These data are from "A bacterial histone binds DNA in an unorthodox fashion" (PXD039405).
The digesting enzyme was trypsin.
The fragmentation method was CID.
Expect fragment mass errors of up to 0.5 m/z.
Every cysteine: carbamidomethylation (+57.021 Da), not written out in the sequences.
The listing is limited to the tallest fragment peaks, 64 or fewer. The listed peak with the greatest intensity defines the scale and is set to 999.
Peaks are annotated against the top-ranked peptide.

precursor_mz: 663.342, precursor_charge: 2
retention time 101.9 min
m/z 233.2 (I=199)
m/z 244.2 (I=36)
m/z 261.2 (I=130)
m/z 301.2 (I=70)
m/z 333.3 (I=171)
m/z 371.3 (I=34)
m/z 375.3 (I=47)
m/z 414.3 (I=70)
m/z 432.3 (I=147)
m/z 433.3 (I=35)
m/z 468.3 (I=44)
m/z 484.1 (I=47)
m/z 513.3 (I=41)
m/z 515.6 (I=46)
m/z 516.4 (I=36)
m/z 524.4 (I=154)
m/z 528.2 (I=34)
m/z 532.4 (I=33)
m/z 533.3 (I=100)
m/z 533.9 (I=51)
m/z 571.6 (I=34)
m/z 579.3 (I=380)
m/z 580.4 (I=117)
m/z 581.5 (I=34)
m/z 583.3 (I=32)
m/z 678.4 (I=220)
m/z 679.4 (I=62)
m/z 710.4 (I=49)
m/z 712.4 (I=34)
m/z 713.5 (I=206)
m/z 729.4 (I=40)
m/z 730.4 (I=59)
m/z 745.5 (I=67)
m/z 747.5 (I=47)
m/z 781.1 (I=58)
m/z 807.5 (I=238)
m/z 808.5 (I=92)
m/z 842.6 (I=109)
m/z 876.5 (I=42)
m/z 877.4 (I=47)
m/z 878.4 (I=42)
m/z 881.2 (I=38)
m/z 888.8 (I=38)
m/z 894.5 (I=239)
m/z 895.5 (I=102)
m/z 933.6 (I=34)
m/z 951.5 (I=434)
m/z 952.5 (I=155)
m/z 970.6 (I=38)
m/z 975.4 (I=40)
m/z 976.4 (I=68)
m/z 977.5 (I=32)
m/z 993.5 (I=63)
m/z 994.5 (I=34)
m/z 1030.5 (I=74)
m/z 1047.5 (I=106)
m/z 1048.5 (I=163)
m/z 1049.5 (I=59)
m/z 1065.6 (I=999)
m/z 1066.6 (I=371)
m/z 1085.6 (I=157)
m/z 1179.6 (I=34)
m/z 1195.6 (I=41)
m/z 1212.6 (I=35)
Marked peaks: y3+ +GEK 333.3, y5+ +FV 579.3, y6+ +V 678.4, y7+ +E 807.5, y9+ +GS 951.5, y10+ +N 1065.6, y10++ 533.3, y11+ +F 1212.6, b2+ +LF 261.2, b3+ +N 375.3, b7+ 747.5, b9+ +FV 993.5, b11+ +GE 1179.6, y10-H2O+ 1047.5, y10-NH3+ 1048.5, y10-H2O++ 524.4, y11-NH3+ 1195.6, b7-H2O+ 729.4, b7-NH3+ 730.4, a2+ 233.2, y4+ or b4+ 432.3, y8+ or b8+ 894.5, y5+ isotope 580.4, y6+ isotope 679.4, y7+ isotope 808.5, y9+ isotope 952.5, b9+ isotope 994.5, y10-NH3+ isotope 1049.5, y10+ isotope 1066.6
Likeliest peptide: LFNGSEVFVGEK [99%]
Modifications: none | Calculated monoisotopic mass: 1324.6663 Da | Share of listed intensity explained: 72% | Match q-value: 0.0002 | Protein match: FecR protein domain-containing protein (Bd3031, Q6MIW4) | Position in protein: 70-81 | Protein's organism: Bdellovibrio bacteriovorus | Measured neutral mass: 1324.669 Da | Residues whose order the peaks leave open: G4-S5, F8-V9, G10-E11